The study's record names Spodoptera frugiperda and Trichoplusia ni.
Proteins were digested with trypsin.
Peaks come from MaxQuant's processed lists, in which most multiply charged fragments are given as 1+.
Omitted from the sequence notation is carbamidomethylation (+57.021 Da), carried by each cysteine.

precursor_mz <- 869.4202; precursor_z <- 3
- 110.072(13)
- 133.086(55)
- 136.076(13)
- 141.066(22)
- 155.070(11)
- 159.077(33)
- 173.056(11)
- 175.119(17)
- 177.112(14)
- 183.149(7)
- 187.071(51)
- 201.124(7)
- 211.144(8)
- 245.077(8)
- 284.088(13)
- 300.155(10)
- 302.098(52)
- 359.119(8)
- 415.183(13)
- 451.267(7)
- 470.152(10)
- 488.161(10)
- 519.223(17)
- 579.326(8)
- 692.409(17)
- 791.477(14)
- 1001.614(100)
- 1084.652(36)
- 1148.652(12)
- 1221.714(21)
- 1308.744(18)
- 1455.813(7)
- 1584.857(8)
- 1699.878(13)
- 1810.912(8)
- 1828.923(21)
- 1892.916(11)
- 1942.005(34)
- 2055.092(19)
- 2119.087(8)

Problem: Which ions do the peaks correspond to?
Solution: {"175.119": "y1", "451.267": "y3", "579.326": "y4", "692.409": "y5", "791.477": "y6", "1001.614": "y8", "1148.652": "y9", "1892.916": "y15", "2119.087": "y17", "187.071": "b2", "302.098": "b3", "359.119": "b4", "488.161": "b5", "1084.652": "y9-CH4SO", "1221.714": "y10-CH4SO", "1308.744": "y11-CH4SO", "1455.813": "y12-CH4SO", "1584.857": "y13-CH4SO", "1699.878": "y14-CH4SO", "1828.923": "y15-CH4SO", "1942.005": "y16-CH4SO", "2055.092": "y17-CH4SO", "284.088": "b3-H2O", "470.152": "b5-H2O", "159.077": "a2", "173.056": "internal-DG", "183.149": "internal-PI-CO", "211.144": "internal-PI", "245.077": "internal-ED", "300.155": "internal-GEI", "415.183": "internal-DGEI", "110.072": "imm(H)", "136.076": "imm(Y)"}

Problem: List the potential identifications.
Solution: GEDGEIIEDEFSHM(+15.99)PIVLQYLR
Certainty: 99%

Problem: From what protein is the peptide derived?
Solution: Mitochondrial import inner membrane translocase subunit TIM50 (LOC118274163, A0A2H1WSQ7, Spodoptera frugiperda), residues 127 to 148.

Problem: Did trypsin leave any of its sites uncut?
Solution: No site was missed.

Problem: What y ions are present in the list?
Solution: y1, y3, y4, y5, y6, y8, y9, y15 and y17.

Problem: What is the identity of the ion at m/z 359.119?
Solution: The peak at m/z 359.119 belongs to b4, i.e. the first 4 residues (GEDG), charge 1+.